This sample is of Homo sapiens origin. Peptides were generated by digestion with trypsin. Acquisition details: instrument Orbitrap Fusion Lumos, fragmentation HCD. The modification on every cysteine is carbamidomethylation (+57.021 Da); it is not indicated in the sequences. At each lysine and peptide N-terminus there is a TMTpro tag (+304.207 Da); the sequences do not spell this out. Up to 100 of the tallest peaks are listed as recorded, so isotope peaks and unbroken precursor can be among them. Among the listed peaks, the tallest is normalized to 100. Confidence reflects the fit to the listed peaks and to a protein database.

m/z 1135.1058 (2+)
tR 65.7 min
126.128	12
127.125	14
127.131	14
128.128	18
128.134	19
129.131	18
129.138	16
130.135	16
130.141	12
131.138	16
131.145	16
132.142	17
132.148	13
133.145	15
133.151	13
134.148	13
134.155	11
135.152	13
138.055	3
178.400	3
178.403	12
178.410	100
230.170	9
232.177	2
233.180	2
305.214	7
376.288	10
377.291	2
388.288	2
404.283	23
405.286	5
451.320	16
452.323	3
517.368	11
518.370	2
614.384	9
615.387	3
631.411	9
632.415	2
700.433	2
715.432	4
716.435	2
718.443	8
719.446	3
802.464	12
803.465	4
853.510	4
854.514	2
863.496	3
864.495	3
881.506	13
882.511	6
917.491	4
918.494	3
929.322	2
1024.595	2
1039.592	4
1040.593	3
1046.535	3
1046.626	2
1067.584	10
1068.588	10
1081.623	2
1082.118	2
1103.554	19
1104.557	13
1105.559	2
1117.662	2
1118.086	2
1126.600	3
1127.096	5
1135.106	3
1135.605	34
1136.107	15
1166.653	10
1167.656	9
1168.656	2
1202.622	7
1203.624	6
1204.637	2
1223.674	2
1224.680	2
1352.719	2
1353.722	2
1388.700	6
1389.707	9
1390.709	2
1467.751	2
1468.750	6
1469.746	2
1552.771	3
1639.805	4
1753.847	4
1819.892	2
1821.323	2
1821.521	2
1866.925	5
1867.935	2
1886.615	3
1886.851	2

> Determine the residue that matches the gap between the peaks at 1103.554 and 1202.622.
The gap is 99.068, which matches valine (V), residue mass 99.068.

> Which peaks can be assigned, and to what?
y1 +K 451.320; y2 +Y 614.384; y3 +T 715.432; y4 +S 802.464; y5 +D 917.491; y6 +E 1046.535; y7 +G 1103.554; y8 +V 1202.622; y9 +W 1388.700; b1 +V 404.283; b2 +L 517.368; b3 +N 631.411; b4 +S 718.443; b5 +Y 881.506; b6 +W 1067.584; b7 +V 1166.653; b8 +G 1223.674; b9 +E 1352.719; b10 +D 1467.751; b4-H2O 700.433; b5-H2O 863.496; a1 376.288; a5 853.510; a6 1039.592; p-NH3++ 1126.600; p++ 1135.106; tag ion 305.214; reporter ion 126.128; reporter ion 127.125; reporter ion 127.131; reporter ion 128.128; reporter ion 128.134; reporter ion 129.131; reporter ion 129.138; reporter ion 130.135; reporter ion 130.141; reporter ion 131.138; reporter ion 131.145; reporter ion 132.142; reporter ion 132.148; reporter ion 133.145; reporter ion 133.151; reporter ion 134.148; reporter ion 134.155; reporter ion 135.152; a1 isotope 377.291; b1 isotope 405.286; y1 isotope 452.323; b2 isotope 518.370; y2 isotope 615.387; b3 isotope 632.415; y3 isotope 716.435; b4 isotope 719.446; y4 isotope 803.465; a5 isotope 854.514; b5-H2O isotope 864.495; b5 isotope 882.511; y5 isotope 918.494; a6 isotope 1040.593; b6 isotope 1068.588; y7 isotope 1104.557; y7 2nd isotope 1105.559; p-NH3++ isotope 1127.096; b7 isotope 1167.656; b7 2nd isotope 1168.656; y8 isotope 1203.624; y8 2nd isotope 1204.637; b8 isotope 1224.680; b9 isotope 1353.722; y9 isotope 1389.707; y9 2nd isotope 1390.709

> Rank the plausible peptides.
VLNSYWVGEDSTYK
Match confidence: 0.99

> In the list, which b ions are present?
b1, b2, b3, b4, b5, b6, b7, b8, b9 and b10.